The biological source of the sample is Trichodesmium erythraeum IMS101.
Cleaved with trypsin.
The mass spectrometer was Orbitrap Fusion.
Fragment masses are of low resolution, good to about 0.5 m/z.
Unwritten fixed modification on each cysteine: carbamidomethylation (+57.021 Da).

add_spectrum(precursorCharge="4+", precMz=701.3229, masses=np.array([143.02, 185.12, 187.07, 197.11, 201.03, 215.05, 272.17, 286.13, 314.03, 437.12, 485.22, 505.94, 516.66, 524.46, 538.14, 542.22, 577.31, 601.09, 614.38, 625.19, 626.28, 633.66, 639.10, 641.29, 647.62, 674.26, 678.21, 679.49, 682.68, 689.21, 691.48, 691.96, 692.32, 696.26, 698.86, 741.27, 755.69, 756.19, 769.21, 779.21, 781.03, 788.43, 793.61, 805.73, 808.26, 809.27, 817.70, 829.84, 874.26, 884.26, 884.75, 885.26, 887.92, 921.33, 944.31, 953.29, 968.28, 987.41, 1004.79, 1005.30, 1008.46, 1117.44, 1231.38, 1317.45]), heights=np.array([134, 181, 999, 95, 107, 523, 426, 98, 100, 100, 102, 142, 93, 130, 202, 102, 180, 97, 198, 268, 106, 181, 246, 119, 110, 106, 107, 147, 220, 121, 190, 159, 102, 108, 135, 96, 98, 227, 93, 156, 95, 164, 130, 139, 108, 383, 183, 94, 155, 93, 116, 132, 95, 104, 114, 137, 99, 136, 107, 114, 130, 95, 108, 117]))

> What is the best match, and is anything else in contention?
TLVLSTDPAHSLADSFDM(ox)EMSHEPR (probable, 95%)

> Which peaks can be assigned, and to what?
{"272.17": "y2", "201.03": "y3 2+", "538.14": "y4", "625.19": "y5", "756.19": "y6", "885.26": "y7", "516.66": "y8 2+", "647.62": "y10 2+", "884.75": "y15 2+", "953.29": "y16 2+", "215.05": "b2", "314.03": "b3", "197.11": "b2-H2O", "809.27": "b8-H2O", "187.07": "a2", "286.13": "a3", "626.28": "y5 M+1"}

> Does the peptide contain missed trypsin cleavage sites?
None were missed.